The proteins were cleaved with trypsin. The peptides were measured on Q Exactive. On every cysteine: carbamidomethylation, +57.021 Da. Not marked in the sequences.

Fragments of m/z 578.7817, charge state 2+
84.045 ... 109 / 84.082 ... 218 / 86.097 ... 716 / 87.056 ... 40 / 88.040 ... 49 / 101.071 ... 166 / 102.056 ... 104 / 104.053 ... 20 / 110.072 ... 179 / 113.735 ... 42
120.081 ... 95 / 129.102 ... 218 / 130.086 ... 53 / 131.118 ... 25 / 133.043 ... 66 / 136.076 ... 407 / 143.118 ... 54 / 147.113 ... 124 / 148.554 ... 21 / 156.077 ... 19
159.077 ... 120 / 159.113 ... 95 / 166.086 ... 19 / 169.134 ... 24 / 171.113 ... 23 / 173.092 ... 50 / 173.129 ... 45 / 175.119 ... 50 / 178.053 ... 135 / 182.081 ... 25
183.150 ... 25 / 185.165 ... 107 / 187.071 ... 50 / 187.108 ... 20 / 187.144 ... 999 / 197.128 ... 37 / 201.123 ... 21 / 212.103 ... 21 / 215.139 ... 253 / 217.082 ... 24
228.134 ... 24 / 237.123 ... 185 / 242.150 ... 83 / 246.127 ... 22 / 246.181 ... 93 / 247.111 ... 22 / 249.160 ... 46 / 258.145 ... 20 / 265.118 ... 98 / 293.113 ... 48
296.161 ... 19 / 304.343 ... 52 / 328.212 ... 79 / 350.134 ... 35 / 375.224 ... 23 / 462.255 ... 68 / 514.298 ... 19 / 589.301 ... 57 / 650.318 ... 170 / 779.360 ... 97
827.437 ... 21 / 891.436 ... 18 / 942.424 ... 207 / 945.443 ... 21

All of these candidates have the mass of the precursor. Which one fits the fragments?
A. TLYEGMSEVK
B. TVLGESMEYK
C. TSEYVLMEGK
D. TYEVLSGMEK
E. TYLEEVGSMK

Best fit: A

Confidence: 99%
Peak assignments: 84.045 (E-H2O immonium), 84.082 (K-NH3 immonium), 86.097 (L/I immonium), 102.056 (E immonium), 104.053 (M immonium), 129.102 (y1-H2O), 130.086 (y1-NH3), 136.076 (Y immonium), 147.113 (y1), 159.077 (internal-EG-CO), 187.071 (internal-EG), 187.144 (a2), 197.128 (b2-H2O), 215.139 (b2), 217.082 (internal-SE), 246.181 (y2), 265.118 (internal-YE-CO), 293.113 (internal-YE), 350.134 (internal-YEG), 375.224 (y3), 462.255 (y4), 650.318 (y6), 779.360 (y7), 942.424 (y8)